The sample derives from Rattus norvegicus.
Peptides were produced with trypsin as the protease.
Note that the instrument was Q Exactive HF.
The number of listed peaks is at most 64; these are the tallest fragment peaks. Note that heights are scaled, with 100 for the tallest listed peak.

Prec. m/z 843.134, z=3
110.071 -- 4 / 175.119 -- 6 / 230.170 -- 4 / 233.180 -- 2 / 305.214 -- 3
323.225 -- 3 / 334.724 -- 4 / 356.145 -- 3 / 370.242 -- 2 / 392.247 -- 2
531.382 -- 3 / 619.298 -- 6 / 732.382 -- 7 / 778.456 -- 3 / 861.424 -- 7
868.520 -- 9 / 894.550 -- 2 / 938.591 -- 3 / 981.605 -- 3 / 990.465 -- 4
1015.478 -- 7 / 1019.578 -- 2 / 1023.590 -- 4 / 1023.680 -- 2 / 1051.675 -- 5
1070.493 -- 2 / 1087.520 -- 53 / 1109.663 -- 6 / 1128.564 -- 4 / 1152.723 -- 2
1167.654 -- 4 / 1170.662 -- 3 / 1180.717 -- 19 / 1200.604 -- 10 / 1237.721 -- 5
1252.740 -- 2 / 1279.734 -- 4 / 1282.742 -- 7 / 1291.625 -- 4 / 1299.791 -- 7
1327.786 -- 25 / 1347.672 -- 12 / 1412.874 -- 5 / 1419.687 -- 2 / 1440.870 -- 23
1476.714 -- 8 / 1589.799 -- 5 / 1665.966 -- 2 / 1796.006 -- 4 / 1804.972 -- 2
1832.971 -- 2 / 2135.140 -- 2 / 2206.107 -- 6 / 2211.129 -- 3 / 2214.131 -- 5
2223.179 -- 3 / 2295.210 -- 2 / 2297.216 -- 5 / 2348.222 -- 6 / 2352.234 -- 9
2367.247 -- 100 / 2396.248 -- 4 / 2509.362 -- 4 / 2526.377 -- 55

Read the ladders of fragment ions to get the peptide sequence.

The precursor at m/z 843.134 with charge 3+ has a neutral mass of 2526.380 Da.

The y series goes from the C-terminus, and its starting value is water plus a proton (19.018):
y1 175.119: +156.101 = R
y? 619.298: +444.179 = a gap that this step does not resolve
y? 732.382: +113.084 = L/I
y? 861.424: +129.042 = E
y? 990.465: +129.041 = E
y? 1087.520: +97.055 = P
y? 1200.604: +113.084 = L/I
y? 1347.672: +147.068 = F
y? 1476.714: +129.042 = E
y? 1589.799: +113.085 = L/I
MH+ minus the last y ion: 937.59 = a gap that this step does not resolve

Start at 1.007 (a proton) and follow the b series from the N-terminus:
b1 392.247: +391.240 = S with the terminal +304.21
b3 938.591: +546.344 = maybe K(+304.21) + N; order not shown
b4 1051.675: +113.084 = L/I
b5 1180.717: +129.042 = E
b6 1327.786: +147.069 = F
b7 1440.870: +113.084 = L/I
b? 1796.006: +355.136 = a gap that this step does not resolve

Together the steps give [TMTpro]-S[gap 546.344]LEFLPEEL[gap 444.179]R, with each open stretch written as its mass. Read L as L or I.

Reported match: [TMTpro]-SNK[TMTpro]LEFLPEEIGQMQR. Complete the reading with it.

546.344: NK[TMTpro], 546.345 by calculation
444.179: GQMQ, 444.179 by calculation
The peptide's calculated mass is 2526.376 Da.

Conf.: 0.99
Peak identities:
  175.119 y1
  619.298 y5
  732.382 y6
  861.424 y7
  990.465 y8
  1087.520 y9
  1200.604 y10
  1347.672 y11
  1476.714 y12
  1589.799 y13
  392.247 b1
  938.591 b3
  1051.675 b4
  1180.717 b5
  1327.786 b6
  1440.870 b7
  1796.006 b10
  1070.493 y9-NH3
  1023.680 a4
  1152.723 a5
  1299.791 a6
  1412.874 a7
  356.145 internal PEE
  305.214 intact tag